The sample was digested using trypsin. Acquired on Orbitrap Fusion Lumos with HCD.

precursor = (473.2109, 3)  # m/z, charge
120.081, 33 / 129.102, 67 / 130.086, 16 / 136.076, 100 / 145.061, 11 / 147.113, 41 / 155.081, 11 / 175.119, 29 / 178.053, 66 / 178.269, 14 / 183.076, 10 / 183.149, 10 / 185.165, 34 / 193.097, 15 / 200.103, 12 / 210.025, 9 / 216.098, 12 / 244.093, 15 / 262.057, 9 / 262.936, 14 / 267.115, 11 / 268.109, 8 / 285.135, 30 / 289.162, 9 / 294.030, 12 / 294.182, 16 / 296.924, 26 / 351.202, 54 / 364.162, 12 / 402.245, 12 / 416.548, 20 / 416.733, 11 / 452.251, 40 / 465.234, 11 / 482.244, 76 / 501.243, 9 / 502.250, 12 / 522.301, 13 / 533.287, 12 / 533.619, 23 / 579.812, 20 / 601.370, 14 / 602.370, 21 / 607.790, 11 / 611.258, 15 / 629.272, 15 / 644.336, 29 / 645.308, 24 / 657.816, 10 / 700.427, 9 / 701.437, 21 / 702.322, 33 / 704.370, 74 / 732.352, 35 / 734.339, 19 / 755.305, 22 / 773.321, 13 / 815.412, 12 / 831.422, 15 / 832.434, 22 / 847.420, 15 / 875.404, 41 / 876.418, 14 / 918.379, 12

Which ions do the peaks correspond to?
136.076 is Imm-Y, 482.244 is y4, 129.102 is y1-H2O, 351.202 is y3, 147.113 is y1, 120.081 is Imm-F, 702.322 is y6, 285.135 is b2, 645.308 is y5, 755.305 is b8-H2O, 130.086 is y1-NH3, 294.182 is y2, 611.258 is b6-H2O, 244.093 is internal EGG, 629.272 is b6, 773.321 is b8, 918.379 is b9-H2O

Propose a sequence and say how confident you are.
FHTEGGSGYMGFK, 0.99

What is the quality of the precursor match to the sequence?
-1.7 ppm, based on a calculated m/z of 473.2117.